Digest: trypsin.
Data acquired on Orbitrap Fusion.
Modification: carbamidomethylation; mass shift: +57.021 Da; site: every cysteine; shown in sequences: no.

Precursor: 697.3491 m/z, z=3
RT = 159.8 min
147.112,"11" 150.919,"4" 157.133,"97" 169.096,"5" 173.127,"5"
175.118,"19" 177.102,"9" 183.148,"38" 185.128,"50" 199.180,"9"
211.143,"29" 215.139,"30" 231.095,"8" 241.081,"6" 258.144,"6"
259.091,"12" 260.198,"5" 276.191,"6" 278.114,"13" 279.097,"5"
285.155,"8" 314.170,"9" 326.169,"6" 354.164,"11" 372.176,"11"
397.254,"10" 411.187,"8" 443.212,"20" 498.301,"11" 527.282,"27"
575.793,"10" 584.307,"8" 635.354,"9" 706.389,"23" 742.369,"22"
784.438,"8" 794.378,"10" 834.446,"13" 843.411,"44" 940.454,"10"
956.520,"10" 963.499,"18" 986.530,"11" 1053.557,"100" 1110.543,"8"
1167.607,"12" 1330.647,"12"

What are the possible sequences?
AIEELGFYNPLTDETHLK - confident

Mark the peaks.
* 1053.557 = y9
* 157.133 = a2
* 185.128 = b2
* 843.411 = y7
* 183.148 = int. PL-CO
* 215.139 = int. LT
* 211.143 = int. PL
* 527.282 = y9 2+
* 742.369 = y6
* 443.212 = b4
* 278.114 = int. YN
* 1167.607 = y10
* 1330.647 = y11
* 259.091 = int. EE
* 147.112 = y1
* 372.176 = int. IEE
* 498.301 = y4
* 354.164 = int. IEE-H2O
* 575.793 = y10-NH3 2+
* 956.520 = y8
* 397.254 = y3
* 314.170 = b3
* 584.307 = y10 2+
* 231.095 = int. ET
* 241.081 = int. EE-H2O
* 260.198 = y2

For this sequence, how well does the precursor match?
Error in ppm: -5.4 (calculated m/z 697.3529).